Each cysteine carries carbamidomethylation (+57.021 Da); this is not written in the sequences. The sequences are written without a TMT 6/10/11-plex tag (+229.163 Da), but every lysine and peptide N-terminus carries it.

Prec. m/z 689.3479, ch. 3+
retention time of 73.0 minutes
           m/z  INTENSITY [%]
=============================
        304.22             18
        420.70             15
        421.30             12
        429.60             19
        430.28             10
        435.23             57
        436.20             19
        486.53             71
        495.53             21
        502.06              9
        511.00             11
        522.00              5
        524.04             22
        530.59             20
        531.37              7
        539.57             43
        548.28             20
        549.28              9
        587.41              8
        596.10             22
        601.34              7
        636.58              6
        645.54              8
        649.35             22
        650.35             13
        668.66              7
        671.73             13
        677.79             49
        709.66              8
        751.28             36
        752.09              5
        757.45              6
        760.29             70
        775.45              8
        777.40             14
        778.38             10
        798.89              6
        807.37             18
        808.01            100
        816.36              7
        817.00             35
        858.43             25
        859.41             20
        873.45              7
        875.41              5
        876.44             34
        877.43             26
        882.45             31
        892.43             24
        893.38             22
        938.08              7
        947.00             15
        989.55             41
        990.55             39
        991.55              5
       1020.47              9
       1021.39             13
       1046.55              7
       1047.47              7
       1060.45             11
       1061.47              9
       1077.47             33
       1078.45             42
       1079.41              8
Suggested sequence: LEESSTIGQDQTLMER
Confidence: 0.99
Error: +0.9 ppm
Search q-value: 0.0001
Source protein: SRSF protein kinase 1 (SRPK1, Q96SB4)
Position in protein: 330-345
Peak labels:
| m/z | ion |
|---|---|
| 304.22 | y2 |
| 435.23 | y3 |
| 436.20 | y3+i |
| 511.00 | y8²⁺ |
| 524.04 | b8²⁺ |
| 539.57 | y9²⁺ |
| 548.28 | y4 |
| 549.28 | y4+i |
| 596.10 | y10²⁺ |
| 601.34 | b3 |
| 645.54 | b10²⁺ |
| 649.35 | y5 |
| 709.66 | b11²⁺ |
| 757.45 | b5-H2O |
| 760.29 | b12²⁺ |
| 775.45 | b5 |
| 777.40 | y6 |
| 807.37 | b13-H2O²⁺ |
| 816.36 | b13²⁺ |
| 858.43 | b6-H2O |
| 875.41 | y7-NH3 |
| 876.44 | b6 |
| 892.43 | y7 |
| 989.55 | b7 |
| 1020.47 | y8 |
| 1046.55 | b8 |
| 1060.45 | y9-NH3 |
| 1061.47 | y9-NH3+i |
| 1077.47 | y9 |

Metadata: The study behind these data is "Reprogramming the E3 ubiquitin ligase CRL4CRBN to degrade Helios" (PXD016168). Sample organism: Homo sapiens. Recorded for this sample: run type: fraction series; strain: Jurkat; material: cells; health: T-cell acute lymphoblastic leukemia cell line; time: 4 hours; tmt channels: vehicle (DMSO) x3, ALV1 1 µM, ALV2 1 µM; fraction: 6. Enzyme: trypsin. Data were collected with CID fragmentation on Orbitrap Fusion Lumos. Fragments were measured at unit resolution, so match them within 0.5 m/z.